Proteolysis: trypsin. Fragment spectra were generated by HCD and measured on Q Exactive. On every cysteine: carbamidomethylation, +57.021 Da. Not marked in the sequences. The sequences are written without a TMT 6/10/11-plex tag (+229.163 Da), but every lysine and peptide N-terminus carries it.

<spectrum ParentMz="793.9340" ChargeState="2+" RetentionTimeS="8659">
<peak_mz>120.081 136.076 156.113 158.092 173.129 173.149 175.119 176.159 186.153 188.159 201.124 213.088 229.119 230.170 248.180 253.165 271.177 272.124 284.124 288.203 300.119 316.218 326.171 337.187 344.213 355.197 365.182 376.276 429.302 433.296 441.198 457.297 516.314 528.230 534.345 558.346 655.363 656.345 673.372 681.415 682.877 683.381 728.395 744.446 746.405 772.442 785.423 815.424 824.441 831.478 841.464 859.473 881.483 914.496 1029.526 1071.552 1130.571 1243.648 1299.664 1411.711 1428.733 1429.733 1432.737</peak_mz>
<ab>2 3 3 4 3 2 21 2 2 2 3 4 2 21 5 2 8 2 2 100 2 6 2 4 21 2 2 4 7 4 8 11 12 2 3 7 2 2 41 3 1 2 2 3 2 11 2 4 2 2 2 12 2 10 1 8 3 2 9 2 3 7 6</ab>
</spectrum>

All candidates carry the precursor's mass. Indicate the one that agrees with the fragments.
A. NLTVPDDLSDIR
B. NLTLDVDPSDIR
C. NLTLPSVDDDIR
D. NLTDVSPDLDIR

D, sequence NLTDVSPDLDIR. Matched b and y ions by option: 9 for A, 9 for B, 9 for C and 17 for D.

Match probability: 99%
Annotation: {"y2": 288.203, "b4": 673.372, "y1": 175.119, "intact tag": 230.170, "b1": 344.213, "b6": 859.473, "y4": 516.314, "b5": 772.442, "b2": 457.297, "y8": 914.496, "b10": 1299.664, "y2-NH3": 271.177, "internal PDLD": 441.198, "b8": 1071.552, "a2": 429.302, "b3": 558.346, "a1": 316.218, "y1-NH3": 158.092, "internal PD": 213.088, "y7": 815.424, "internal DL-CO": 201.124, "y10": 1130.571, "a5": 744.446, "y6": 728.395, "b4-NH3": 656.345, "a6": 831.478, "b6-H2O": 841.464, "internal SPD": 300.119, "p-NH3^2+": 785.423, "internal DL": 229.119, "b4-H2O": 655.363, "y11": 1243.648, "internal PDL": 326.171, "y9": 1029.526}